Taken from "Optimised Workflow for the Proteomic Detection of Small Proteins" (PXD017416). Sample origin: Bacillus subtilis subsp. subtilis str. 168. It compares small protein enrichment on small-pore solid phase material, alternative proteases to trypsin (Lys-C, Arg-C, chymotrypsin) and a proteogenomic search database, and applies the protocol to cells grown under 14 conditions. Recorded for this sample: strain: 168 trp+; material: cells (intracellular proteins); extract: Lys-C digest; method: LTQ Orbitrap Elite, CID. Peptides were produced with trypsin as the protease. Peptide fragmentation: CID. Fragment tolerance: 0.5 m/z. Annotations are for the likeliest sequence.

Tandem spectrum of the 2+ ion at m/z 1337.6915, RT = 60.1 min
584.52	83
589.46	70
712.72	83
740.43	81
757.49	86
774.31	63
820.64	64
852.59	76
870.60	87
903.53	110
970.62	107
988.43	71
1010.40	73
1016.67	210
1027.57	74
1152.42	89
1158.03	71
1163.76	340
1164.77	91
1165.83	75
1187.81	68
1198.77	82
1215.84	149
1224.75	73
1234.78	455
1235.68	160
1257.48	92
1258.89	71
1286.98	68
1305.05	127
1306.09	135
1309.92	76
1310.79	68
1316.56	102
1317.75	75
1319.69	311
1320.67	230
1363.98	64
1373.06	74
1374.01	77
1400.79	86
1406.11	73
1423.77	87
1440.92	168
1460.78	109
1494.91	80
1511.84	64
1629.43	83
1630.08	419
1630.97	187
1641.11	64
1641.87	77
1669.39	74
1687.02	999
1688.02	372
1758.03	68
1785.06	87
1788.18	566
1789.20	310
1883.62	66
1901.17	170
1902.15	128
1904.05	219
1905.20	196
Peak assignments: y6 = 584.52; y10 = 1016.67; y11 +F = 1163.76; y12 +A = 1234.78; y16 = 1630.08; y17 +G = 1687.02; y18 +T = 1788.18; y19 +L = 1901.17; b14 = 1440.92; b15 +A = 1511.84; b7-17 = 757.49; b8-17 = 870.60; b9-18 = 970.62; b10-18 = 1027.57; b13-18 = 1309.92; b15-17 = 1494.91; b16-18 = 1641.11; b16-17 = 1641.87; y11 isotope = 1164.77; y12 isotope = 1235.68; y16 isotope = 1630.97; y17 isotope = 1688.02; y18 isotope = 1789.20; y19 isotope = 1902.15
Sequence: LNGLNDFLTGPNAIAFSTEDVVAPAK
P(correct): 90%
Mods: none
Chemical formula: C120H188N30O39
Calculated monoisotopic mass: 2673.3650 Da
Intensity explained: 58%
Source protein: Large ribosomal subunit protein uL10 (rplJ, P42923)
Position in protein: 69-94
Residues the ladder does not order: L1-F7, P11-I14, S17-D20, V21-K26